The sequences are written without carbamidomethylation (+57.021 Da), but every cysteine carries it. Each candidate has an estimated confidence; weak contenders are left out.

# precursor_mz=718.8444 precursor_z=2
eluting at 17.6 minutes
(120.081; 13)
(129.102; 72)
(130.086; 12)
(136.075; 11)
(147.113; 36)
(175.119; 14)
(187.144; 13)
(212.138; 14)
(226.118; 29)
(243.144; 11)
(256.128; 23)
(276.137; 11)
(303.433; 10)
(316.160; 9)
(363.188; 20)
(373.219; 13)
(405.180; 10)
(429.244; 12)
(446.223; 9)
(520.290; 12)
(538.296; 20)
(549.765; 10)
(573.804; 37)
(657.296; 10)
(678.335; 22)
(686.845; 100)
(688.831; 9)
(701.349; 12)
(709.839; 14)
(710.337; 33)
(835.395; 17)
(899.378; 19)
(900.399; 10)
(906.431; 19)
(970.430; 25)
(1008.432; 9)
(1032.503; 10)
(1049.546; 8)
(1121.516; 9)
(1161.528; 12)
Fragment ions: imm. F (120.081), y1-H2O (129.102), y1-NH3 (130.086), y1 (147.113), y3 (363.188), y4-CH4SO (446.223), b5-H2O (520.290), b5 (538.296), y9 2+ (549.765), y5 (657.296), parent-CH4SO 2+ (686.845), parent-H2O 2+ (709.839), parent-NH3 2+ (710.337), y7-CH4SO (835.395), y7 (899.378), y8-CH4SO (906.431), y8 (970.430), b10 (1161.528)
Shortlist:
1) [-17.0265]-QINKANQFM[+15.9949]SEK (confidence 0.99)
Modifications: cyclisation to pyroglutamate on the N-terminus and oxidation on M9; Chemical formula: C61H97N17O21S; Error: -1.6 ppm; Explained intensity: 60%; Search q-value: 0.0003; Protein's organism: Stylophora pistillata; Measured neutral mass: 1435.674 Da; Order not shown by the fragments: Q1-N3, N6-Q7, F8-M9

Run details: The sample analysed here came from Stylophora pistillata. Digestion protease: trypsin. Precursor fragmentation: HCD.